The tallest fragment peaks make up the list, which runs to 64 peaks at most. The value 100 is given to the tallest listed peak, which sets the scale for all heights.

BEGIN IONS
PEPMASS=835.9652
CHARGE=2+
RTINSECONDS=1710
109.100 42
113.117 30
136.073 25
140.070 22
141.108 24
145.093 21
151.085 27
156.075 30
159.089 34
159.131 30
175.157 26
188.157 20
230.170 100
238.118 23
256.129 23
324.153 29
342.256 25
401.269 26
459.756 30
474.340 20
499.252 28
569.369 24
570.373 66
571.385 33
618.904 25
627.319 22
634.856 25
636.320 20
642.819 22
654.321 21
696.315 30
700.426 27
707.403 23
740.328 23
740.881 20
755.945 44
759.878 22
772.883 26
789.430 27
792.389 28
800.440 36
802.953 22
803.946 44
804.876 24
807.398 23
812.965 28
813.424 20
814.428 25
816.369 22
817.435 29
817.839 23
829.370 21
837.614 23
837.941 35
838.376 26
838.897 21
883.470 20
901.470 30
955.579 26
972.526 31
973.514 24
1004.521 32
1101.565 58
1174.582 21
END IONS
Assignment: unidentified
Precursor neutral mass: 1669.916 Da

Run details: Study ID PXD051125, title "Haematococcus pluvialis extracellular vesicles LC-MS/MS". The proteins had been digested by trypsin.